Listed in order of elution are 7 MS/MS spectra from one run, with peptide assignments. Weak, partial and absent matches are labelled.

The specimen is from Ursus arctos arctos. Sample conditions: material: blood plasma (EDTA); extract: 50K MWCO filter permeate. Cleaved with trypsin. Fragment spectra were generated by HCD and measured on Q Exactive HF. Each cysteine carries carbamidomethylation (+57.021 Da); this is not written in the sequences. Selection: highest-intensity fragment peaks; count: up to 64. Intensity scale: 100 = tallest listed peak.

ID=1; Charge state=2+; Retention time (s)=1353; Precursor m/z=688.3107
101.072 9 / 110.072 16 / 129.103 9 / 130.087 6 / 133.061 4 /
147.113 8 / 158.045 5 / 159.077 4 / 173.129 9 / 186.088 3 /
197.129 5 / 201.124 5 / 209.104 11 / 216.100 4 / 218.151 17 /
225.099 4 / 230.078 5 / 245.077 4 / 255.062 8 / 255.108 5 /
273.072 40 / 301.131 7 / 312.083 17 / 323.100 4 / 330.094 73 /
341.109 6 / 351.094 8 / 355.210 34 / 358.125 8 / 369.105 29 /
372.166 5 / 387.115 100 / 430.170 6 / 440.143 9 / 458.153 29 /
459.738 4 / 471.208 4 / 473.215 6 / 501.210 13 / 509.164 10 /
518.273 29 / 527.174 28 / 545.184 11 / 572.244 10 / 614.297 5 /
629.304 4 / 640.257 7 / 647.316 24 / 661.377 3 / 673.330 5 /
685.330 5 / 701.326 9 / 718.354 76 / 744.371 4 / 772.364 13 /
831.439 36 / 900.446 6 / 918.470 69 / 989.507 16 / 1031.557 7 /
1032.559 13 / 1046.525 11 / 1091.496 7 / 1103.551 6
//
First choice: [Formyl]-EDGGASLAEYHAK - 0.90
Elemental formula: C58H86N16O23
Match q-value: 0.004
From protein: Apolipoprotein A-I (APOA1, A0A452S0P0)
Location: 206-218
Ion assignments: [(110.072, "immonium H"), (129.103, "y1-H2O"), (130.087, "y1-NH3"), (147.113, "y1"), (158.045, "b1"), (159.077, "AS internal"), (186.088, "GGA internal"), (201.124, "y2-NH3"), (209.104, "HA internal"), (216.100, "GAS internal"), (218.151, "y2"), (230.078, "DGG internal"), (245.077, "a2"), (255.062, "b2-H2O"), (273.072, "b2"), (301.131, "YH internal"), (312.083, "b3-H2O"), (330.094, "b3"), (355.210, "y3"), (369.105, "b4-H2O"), (372.166, "YHA internal"), (387.115, "b4"), (430.170, "EYH internal"), (440.143, "b5-H2O"), (458.153, "b5"), (459.738, "y8++"), (501.210, "AEYH internal"), (518.273, "y4"), (527.174, "b6-H2O"), (545.184, "b6"), (629.304, "y5-H2O"), (640.257, "b7-H2O"), (647.316, "y5"), (701.326, "y6-NH3"), (718.354, "y6"), (831.439, "y7"), (918.470, "y8"), (989.507, "y9"), (1046.525, "y10"), (1103.551, "y11")]

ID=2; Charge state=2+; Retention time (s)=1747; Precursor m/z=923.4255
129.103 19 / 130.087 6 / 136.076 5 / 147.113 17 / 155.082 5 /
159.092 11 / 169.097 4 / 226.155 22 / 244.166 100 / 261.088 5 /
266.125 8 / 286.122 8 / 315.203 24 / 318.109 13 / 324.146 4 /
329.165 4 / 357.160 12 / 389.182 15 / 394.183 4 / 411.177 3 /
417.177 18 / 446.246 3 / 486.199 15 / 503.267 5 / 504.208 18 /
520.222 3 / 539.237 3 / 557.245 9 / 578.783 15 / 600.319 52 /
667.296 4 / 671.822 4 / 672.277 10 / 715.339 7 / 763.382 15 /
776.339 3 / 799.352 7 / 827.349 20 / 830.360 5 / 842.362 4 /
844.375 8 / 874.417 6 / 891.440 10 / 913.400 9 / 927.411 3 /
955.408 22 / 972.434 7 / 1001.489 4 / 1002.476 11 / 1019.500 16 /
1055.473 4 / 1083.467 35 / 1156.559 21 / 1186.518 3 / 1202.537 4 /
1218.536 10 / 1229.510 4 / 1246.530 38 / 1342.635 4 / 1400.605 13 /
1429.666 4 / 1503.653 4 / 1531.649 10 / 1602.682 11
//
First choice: YN[Ammonia-loss]GVSWHQQYPGMAPK - 0.70
Ion assignments: [(129.103, "y1-H2O"), (130.087, "y1-NH3"), (136.076, "immonium Y"), (147.113, "y1"), (155.082, "PG internal"), (159.092, "immonium W"), (169.097, "AP internal"), (226.155, "y2-H2O"), (244.166, "y2"), (261.088, "b2"), (266.125, "HQ internal"), (286.122, "PGM internal"), (315.203, "y3"), (318.109, "b3"), (324.146, "WH internal"), (357.160, "PGMA internal"), (389.182, "a4"), (394.183, "HQQ internal"), (411.177, "SWH internal"), (417.177, "b4"), (446.246, "y4"), (486.199, "b5-H2O"), (503.267, "y5"), (504.208, "b5"), (539.237, "SWHQ internal"), (557.245, "HQQY internal"), (578.783, "y10++"), (600.319, "y6"), (671.822, "y11++"), (672.277, "b6-H2O"), (715.339, "y12++"), (763.382, "y7"), (799.352, "a7"), (827.349, "b7"), (874.417, "y8-NH3"), (891.440, "y8"), (927.411, "a8"), (955.408, "b8"), (1002.476, "y9-NH3"), (1019.500, "y9"), (1055.473, "a9"), (1083.467, "b9"), (1156.559, "y10"), (1218.536, "a10"), (1229.510, "b10-NH3"), (1246.530, "b10"), (1342.635, "y11"), (1400.605, "b12"), (1429.666, "y12"), (1503.653, "a13"), (1531.649, "b13"), (1602.682, "b14")]

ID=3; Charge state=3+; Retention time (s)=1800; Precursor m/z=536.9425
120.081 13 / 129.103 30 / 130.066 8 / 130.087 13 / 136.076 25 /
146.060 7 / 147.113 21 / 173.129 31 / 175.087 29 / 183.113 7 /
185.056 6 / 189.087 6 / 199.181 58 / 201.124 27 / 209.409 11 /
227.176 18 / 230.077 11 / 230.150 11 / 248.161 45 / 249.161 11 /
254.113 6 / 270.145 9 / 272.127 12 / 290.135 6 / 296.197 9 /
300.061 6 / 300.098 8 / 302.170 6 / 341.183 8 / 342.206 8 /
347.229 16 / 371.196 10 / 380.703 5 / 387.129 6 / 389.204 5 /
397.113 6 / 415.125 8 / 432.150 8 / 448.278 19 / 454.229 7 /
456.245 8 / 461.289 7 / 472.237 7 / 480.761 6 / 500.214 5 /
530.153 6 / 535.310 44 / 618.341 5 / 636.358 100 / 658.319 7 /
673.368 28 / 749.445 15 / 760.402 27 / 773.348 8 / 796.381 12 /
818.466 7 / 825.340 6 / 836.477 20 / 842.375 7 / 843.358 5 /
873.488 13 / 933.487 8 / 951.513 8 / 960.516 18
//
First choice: LLDNW[Oxidation]DSLTSTVTK - 0.75
Ion assignments: [(129.103, "y1-H2O"), (130.087, "y1-NH3"), (147.113, "y1"), (173.129, "SL-CO internal"), (183.113, "SL-H2O internal"), (189.087, "TS internal"), (199.181, "a2"), (201.124, "SL internal"), (227.176, "b2"), (230.077, "DN internal"), (230.150, "y2-H2O"), (248.161, "y2"), (290.135, "TST internal"), (302.170, "SLT internal"), (342.206, "b3"), (347.229, "y3"), (389.204, "SLTS internal"), (432.150, "DNW[Oxidation] internal"), (448.278, "y4"), (456.245, "b4"), (535.310, "y5"), (636.358, "y6"), (658.319, "b5"), (749.445, "y7"), (773.348, "b6"), (818.466, "y8-H2O"), (836.477, "y8"), (842.375, "b7-H2O"), (843.358, "b7-NH3"), (933.487, "y9-H2O")]

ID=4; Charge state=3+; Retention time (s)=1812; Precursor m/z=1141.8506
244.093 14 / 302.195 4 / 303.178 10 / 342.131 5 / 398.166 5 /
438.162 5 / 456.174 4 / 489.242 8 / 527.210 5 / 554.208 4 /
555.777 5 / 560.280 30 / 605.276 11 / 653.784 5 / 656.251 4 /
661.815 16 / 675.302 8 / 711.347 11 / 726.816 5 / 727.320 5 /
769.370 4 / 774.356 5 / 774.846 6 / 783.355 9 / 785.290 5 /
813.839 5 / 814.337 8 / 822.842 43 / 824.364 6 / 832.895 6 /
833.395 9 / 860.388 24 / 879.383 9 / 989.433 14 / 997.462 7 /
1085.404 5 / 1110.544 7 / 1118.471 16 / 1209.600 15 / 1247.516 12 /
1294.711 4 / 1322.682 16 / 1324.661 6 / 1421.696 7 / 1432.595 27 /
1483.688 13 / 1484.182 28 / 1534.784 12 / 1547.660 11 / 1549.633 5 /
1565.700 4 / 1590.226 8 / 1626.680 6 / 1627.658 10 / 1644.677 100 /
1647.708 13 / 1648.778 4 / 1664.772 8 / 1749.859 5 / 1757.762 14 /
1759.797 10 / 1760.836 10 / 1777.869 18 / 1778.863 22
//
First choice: ENPDPEDLEREQLVIPDGQEEEGQDAGEAGR with an M+2 precursor - 0.99
Elemental formula: C139H217N41O60
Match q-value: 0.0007
Ion assignments: [(244.093, "b2"), (303.178, "y3"), (342.131, "DPE internal"), (398.166, "PDGQ internal"), (438.162, "b4-H2O"), (456.174, "b4"), (489.242, "y5"), (527.210, "PDGQE internal"), (554.208, "PDPED internal"), (560.280, "y6"), (653.784, "b11-H2O++"), (656.251, "PDGQEE internal"), (675.302, "y7"), (726.816, "b12++"), (727.320, "b12++ isotope"), (774.356, "b13-H2O++"), (774.846, "b13-NH3++"), (783.355, "b13++"), (813.839, "y16-H2O++"), (814.337, "y16-H2O++ isotope"), (822.842, "y16++"), (832.895, "b14++"), (833.395, "b14++ isotope"), (860.388, "y9"), (879.383, "y17++"), (989.433, "y10"), (1118.471, "y11"), (1247.516, "y12"), (1432.595, "y14"), (1483.688, "y27++"), (1484.182, "y27++ isotope"), (1565.700, "b13"), (1627.658, "y16-NH3"), (1644.677, "y16"), (1664.772, "b14"), (1749.859, "a15"), (1757.762, "y17"), (1760.836, "b15-NH3"), (1777.869, "b15"), (1778.863, "b15 isotope")]

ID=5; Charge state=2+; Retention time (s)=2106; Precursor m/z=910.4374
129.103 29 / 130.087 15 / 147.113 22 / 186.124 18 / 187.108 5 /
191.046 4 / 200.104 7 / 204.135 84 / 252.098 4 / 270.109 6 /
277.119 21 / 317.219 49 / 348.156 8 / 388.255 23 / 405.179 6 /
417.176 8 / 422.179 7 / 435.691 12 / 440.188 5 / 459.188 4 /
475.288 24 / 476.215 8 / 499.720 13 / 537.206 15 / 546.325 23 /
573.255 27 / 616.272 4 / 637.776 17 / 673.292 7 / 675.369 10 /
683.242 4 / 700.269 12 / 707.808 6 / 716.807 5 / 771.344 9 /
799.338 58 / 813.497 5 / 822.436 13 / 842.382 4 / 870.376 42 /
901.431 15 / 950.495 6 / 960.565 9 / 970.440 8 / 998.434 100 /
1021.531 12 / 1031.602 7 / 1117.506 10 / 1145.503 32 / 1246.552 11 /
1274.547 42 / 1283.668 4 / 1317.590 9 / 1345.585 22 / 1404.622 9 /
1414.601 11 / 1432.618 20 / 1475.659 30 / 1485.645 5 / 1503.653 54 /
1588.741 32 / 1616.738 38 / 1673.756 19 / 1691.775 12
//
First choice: EGGRDYVAQFEASALGK + a sodium ion in place of a proton (+21.982 Da) (site open) - 0.55; GEGRDYVAQFEASALGK with a sodium ion in place of a proton (+21.982 Da); the site is not settled - 0.35
The order of two neighbouring residues is in doubt.
Ion assignments, assuming the first: [(129.103, "y1-H2O"), (130.087, "y1-NH3"), (147.113, "y1"), (186.124, "y2-H2O"), (187.108, "y2-NH3"), (191.046, "b2-H2O"), (200.104, "AQ internal"), (204.135, "y2"), (277.119, "FE internal"), (317.219, "y3"), (348.156, "FEA internal"), (388.255, "y4"), (405.179, "QFE internal"), (422.179, "b4"), (435.691, "b8++"), (475.288, "y5"), (476.215, "AQFE internal"), (499.720, "b9++"), (537.206, "b5"), (546.325, "y6"), (573.255, "b10++"), (637.776, "b11++"), (673.292, "b12++"), (675.369, "y7"), (683.242, "b6-NH3"), (700.269, "b6"), (707.808, "b13-H2O++"), (716.807, "b13++"), (771.344, "a7"), (799.338, "b7"), (822.436, "y8"), (842.382, "a8"), (870.376, "b8"), (901.431, "precursor-H2O++"), (950.495, "y9"), (970.440, "a9"), (998.434, "b9"), (1021.531, "y10"), (1117.506, "a10"), (1145.503, "b10"), (1246.552, "a11"), (1274.547, "b11"), (1283.668, "y12"), (1317.590, "a12"), (1345.585, "b12"), (1404.622, "a13"), (1414.601, "b13-H2O"), (1432.618, "b13"), (1475.659, "a14"), (1485.645, "b14-H2O"), (1503.653, "b14"), (1588.741, "a15"), (1616.738, "b15"), (1673.756, "b16")]

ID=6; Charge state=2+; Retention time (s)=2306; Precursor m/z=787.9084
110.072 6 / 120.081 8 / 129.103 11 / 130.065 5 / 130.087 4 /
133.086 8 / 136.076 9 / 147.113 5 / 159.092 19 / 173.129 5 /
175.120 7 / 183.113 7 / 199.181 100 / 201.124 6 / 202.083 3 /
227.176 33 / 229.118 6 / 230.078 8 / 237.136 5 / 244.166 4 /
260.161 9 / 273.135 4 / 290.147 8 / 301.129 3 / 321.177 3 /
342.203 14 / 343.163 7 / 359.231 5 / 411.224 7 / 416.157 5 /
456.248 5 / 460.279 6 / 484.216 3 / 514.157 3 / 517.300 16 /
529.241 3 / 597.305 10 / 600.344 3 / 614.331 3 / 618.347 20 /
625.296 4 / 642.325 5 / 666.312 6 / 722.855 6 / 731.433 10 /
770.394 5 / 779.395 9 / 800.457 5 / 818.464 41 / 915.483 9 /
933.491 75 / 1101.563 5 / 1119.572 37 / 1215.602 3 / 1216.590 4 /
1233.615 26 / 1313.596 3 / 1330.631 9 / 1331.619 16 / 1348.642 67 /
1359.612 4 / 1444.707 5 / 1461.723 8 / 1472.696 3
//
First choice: LLDNWDSLTS[Dehydrated]TVTK - 0.35; LLDNWDSLTST[Dehydrated]VTK - 0.25; LLDNWDSLTSTVT[Dehydrated]K - 0.25
These differ only in where the modification sits.
Ion assignments, assuming the first: [(129.103, "y1-H2O"), (130.087, "y1-NH3"), (147.113, "y1"), (159.092, "immonium W"), (173.129, "SL-CO internal"), (183.113, "SL-H2O internal"), (199.181, "a2"), (201.124, "SL internal"), (202.083, "DN-CO internal"), (227.176, "b2"), (229.118, "LD internal"), (230.078, "DN internal"), (273.135, "NW-CO internal"), (301.129, "NW internal"), (342.203, "b3"), (343.163, "LDN internal"), (416.157, "DNW internal"), (456.248, "b4"), (517.300, "y5"), (529.241, "LDNW internal"), (614.331, "a5"), (618.347, "y6"), (625.296, "b5-NH3"), (642.325, "b5"), (666.312, "y12-NH3++"), (722.855, "y13-NH3++"), (731.433, "y7"), (779.395, "precursor-NH3++"), (800.457, "y8-H2O"), (818.464, "y8"), (915.483, "y9-H2O"), (933.491, "y9"), (1101.563, "y10-H2O"), (1119.572, "y10"), (1215.602, "y11-H2O"), (1216.590, "y11-NH3"), (1233.615, "y11"), (1330.631, "y12-H2O"), (1331.619, "y12-NH3"), (1348.642, "y12"), (1444.707, "y13-NH3"), (1461.723, "y13")]

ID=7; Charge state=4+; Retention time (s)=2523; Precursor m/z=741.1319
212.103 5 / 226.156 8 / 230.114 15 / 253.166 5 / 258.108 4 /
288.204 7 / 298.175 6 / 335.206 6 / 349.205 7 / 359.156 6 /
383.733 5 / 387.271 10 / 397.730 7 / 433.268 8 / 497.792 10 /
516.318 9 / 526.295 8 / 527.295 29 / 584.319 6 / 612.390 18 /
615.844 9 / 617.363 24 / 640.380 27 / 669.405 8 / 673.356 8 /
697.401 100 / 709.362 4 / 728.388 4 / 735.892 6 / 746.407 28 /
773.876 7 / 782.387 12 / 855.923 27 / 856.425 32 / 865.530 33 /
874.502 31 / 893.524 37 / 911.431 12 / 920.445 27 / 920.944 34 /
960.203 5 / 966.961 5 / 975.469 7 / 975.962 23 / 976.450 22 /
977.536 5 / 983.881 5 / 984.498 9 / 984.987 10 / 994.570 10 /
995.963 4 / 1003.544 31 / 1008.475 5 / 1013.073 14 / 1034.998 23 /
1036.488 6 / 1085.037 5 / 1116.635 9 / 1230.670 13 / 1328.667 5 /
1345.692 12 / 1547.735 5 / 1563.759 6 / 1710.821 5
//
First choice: LREQIGPVTQEFW[Dioxidation]DNLEKETEVLR - 0.90
Elemental formula: C130H205N35O44
Ion assignments: [(212.103, "TQ-H2O internal"), (230.114, "TQ internal"), (253.166, "b2-NH3"), (258.108, "EQ internal"), (288.204, "y2"), (298.175, "PVT internal"), (349.205, "b6++"), (359.156, "TQE internal"), (387.271, "y3"), (397.730, "b7++"), (497.792, "b9++"), (516.318, "y4"), (527.295, "b4"), (615.844, "y10++"), (617.363, "y5"), (640.380, "b5"), (669.405, "a6"), (673.356, "y11++"), (697.401, "b6"), (728.388, "y6-H2O"), (746.407, "y6"), (773.876, "y12-NH3++"), (782.387, "y12++"), (855.923, "y13++"), (856.425, "y13++ isotope"), (865.530, "a8"), (874.502, "y7"), (893.524, "b8"), (911.431, "y14-H2O++"), (920.445, "y14++"), (920.944, "y14++ isotope"), (975.469, "y15-H2O++"), (975.962, "y15-NH3++"), (977.536, "b9-NH3"), (994.570, "b9"), (1003.544, "y8"), (1034.998, "y16++"), (1116.635, "y9"), (1230.670, "y10"), (1328.667, "y11-NH3"), (1345.692, "y11"), (1563.759, "y12"), (1710.821, "y13")]